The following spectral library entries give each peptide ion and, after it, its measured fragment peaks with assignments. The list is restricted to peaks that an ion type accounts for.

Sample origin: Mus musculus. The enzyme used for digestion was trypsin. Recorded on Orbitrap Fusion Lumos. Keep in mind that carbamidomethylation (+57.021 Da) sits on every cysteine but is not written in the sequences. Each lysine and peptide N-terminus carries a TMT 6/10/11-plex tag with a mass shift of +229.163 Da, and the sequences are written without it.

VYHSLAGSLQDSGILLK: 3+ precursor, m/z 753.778
136.076  8 Y immonium; 173.129  9 internal SL-CO; 201.124  9 internal SL
230.171  70 tag ion; 258.145  6 internal GSL; 315.185  43 b3^2
329.239  20 b1; 349.695  41 b4-H2O^2; 358.701  90 b4^2
376.276  100 y1; 406.237  21 b5-H2O^2; 415.243  24 b5^2
450.761  20 b6^2; 479.272  28 b7^2; 489.361  74 y2
492.302  41 b2; 513.783  45 b8-H2O^2; 601.367  10 a3
602.445  54 y3; 629.362  30 b3; 688.399  7 a4
698.383  9 b4-H2O; 715.529  11 y4; 716.394  32 b4
772.550  15 y5; 829.477  16 b5; 859.581  14 y6
900.515  11 b6; 974.608  13 y7; 1026.555  10 b8-H2O
Conf.: confident, 99%

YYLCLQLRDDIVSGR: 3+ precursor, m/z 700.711
133.043  24 C(cam) immonium; 136.076  60 Y immonium; 158.093  30 y1-NH3
175.119  41 y1; 215.114  11 y2-NH3; 230.171  100 tag ion
274.122  10 internal LC; 302.146  15 y3-NH3; 319.173  15 y3
365.239  15 a1; 393.234  33 b1; 418.242  14 y4
528.303  9 a2; 531.326  58 y5; 556.298  47 b2
646.353  29 y6; 669.382  42 b3; 761.379  22 y7
785.402  48 b10^2; 785.902  78 b10^2+i; 801.417  11 a4
829.413  31 b4; 900.455  11 y8-NH3; 942.496  11 b5
1013.538  12 y9-NH3
Conf.: confident, 99%

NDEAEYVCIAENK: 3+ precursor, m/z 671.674
133.043  15 C(cam) immonium; 136.076  63 Y immonium; 173.092  3 internal EA-CO
201.087  4 internal EA; 230.170  44 tag ion; 246.127  20 internal CI-CO
274.122  3 internal CI; 344.214  6 b1; 376.276  23 y1
459.241  16 b2; 473.292  4 y2-NH3; 490.319  31 y2
588.283  20 b3; 619.362  24 y3; 631.325  6 a4
659.320  28 b4; 690.399  37 y4; 760.368  12 a5
788.363  100 b5; 803.483  11 y5; 923.430  12 a6
951.426  42 b6; 963.515  7 y6; 1050.496  16 b7
1182.526  3 a8; 1210.520  3 b8
Conf.: confident, 99%